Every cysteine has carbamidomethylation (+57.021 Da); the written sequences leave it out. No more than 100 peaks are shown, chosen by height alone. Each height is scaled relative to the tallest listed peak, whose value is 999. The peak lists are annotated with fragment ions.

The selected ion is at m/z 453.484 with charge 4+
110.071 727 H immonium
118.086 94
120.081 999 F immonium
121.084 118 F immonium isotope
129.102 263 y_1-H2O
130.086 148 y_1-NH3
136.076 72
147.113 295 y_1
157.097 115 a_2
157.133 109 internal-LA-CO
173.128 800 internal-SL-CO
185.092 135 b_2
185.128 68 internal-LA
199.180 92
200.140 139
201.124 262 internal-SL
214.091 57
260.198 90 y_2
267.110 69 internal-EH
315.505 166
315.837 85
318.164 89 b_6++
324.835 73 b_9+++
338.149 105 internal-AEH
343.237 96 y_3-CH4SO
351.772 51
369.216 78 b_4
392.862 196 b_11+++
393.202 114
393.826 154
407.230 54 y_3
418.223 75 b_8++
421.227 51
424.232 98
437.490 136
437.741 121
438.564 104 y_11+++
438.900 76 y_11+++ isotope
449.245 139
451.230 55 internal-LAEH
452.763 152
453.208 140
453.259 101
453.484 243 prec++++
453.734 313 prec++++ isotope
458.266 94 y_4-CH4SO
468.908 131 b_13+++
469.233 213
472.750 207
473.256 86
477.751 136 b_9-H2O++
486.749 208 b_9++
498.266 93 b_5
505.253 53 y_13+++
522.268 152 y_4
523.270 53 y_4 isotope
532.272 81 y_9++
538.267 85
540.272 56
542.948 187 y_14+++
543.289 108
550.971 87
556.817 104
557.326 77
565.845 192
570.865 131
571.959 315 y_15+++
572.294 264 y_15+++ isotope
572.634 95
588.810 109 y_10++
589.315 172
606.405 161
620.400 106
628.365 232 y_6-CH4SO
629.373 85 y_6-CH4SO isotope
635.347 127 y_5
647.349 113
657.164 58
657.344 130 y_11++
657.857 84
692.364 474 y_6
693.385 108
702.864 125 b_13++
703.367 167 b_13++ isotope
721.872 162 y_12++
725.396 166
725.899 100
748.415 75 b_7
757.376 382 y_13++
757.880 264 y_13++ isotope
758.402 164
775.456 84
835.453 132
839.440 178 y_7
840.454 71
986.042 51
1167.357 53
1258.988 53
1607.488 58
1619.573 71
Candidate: PSLAEHLSHFGIDM(+15.99)LK (confidence 99%)
Modifications: oxidation on M14 | Formula: C81H127N21O24S | Monoisotopic mass: 1809.9084 Da | Intensity explained: 66% | Cleavages seen: 15 of 15 | Organism: Homo sapiens

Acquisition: Source organism: Homo sapiens. Fragmented using HCD.